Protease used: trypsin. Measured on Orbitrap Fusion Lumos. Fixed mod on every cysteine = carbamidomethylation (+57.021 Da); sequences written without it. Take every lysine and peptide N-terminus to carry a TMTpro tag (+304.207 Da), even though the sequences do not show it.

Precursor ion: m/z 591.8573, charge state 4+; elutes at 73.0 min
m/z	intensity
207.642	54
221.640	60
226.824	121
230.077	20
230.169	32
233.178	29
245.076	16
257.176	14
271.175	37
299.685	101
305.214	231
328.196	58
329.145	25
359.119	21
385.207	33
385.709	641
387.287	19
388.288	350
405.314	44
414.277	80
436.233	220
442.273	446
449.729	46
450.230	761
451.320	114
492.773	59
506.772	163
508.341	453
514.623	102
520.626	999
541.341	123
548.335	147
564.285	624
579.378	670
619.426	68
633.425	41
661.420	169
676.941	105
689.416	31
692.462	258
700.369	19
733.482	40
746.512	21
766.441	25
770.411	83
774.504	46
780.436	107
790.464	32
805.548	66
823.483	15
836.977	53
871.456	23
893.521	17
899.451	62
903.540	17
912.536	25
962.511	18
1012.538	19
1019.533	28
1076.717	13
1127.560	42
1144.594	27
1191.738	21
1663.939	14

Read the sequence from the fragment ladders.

Charge 4+ and m/z 591.8573 put the neutral mass of the precursor at 2363.400 Da.

y-ion series, C-terminus onward, starting at 19.018 (water plus a proton):
y1 451.320: +432.302 = K(+304.21)
y2 508.341: +57.021 = G
y3 579.378: +71.037 = A
y4 692.462: +113.084 = L/I
y5 805.548: +113.086 = L/I
From the end of the y ladder to the whole peptide (MH+): 1558.86 = a gap of unknown composition

The b series is read from the N-terminus and starts from a proton (1.007):
b1 442.273: +441.266 = H with the terminal +304.21
b2 541.341: +99.068 = V
b? 770.411: +229.070 = a gap that may be D + N (this step gives no order)
b? 899.451: +129.040 = E
b? 1012.538: +113.087 = L/I
b? 1127.560: +115.022 = D

Across the two ladders, b 1127.560 to the complement of y 805.548: 432.31 = K(+304.21)

Result: HV<229.070>ELDKLLAGK, incomplete where a mass is shown. Mass does not tell L from I, so L stands for either.

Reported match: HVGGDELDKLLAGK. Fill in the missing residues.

The gap of 229.070 is GGD, calculated 229.070.
Whole peptide: calculated 2363.399 Da, measured 2363.400.

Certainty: 0.99
Fragment annotation: b1++ at 221.640, internal GGD at 230.077, internal DE at 245.076, b2++ at 271.175, b3++ at 299.685, tag ion at 305.214, b4++ at 328.196, internal VGGD at 329.145, internal GGDE at 359.119, b5++ at 385.709, a1+ at 414.277, b1+ at 442.273, b6++ at 450.230, y1+ at 451.320, b7++ at 506.772, y2+ at 508.341, b9+++ at 520.626, b2+ at 541.341, internal DK at 548.335, b8++ at 564.285, y3+ at 579.378, y6++ at 619.426, internal LDK at 661.420, y7++ at 676.941, y4+ at 692.462, y8++ at 733.482, b5+ at 770.411, internal LDKL at 774.504, b9++ at 780.436, internal ELDK at 790.464, y5+ at 805.548, b10++ at 836.977, a6+ at 871.456, b11++ at 893.521, b6+ at 899.451, y12-H2O++ at 903.540, y12++ at 912.536, b7+ at 1012.538, b8+ at 1127.560